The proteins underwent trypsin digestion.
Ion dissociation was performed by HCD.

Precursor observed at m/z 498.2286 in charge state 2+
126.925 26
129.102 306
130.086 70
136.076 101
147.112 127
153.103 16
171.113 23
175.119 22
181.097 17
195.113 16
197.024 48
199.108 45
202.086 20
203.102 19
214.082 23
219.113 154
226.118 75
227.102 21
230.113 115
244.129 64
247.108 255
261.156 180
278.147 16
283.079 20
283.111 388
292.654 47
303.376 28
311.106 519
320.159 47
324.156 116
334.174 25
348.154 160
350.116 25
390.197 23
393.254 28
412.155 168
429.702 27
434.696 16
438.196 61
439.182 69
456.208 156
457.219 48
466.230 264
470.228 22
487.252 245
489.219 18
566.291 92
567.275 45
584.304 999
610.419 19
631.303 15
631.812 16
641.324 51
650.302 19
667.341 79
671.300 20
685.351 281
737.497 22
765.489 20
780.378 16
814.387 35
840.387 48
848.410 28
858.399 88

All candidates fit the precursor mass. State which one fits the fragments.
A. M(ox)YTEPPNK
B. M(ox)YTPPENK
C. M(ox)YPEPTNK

Answer: B
Matched b and y ions stand at 8 for A, 11 for B and 5 for C.

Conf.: 99%
Assignments:
ion	m/z
y1	147.112
y2	261.156
y3	390.197
y4	487.252
y4 2+	244.129
y5	584.304
y5 2+	292.654
y6	685.351
y7	848.410
b2	311.106
b3	412.155
y1-H2O	129.102
y1-NH3	130.086
y4-NH3	470.228
y5-H2O	566.291
y5-NH3	567.275
y6-H2O	667.341
y6-H2O 2+	334.174
b2-CH4SO	247.108
b3-CH4SO	348.154
b6-CH4SO	671.300
a2	283.111
p-CH4SO 2+	466.230
p-H2O 2+	489.219
internal TP-CO	171.113
internal TP-H2O	181.097
internal PP	195.113
internal TP	199.108
internal PE	227.102
internal PPE	324.156
internal PPEN	438.196
immonium Y	136.076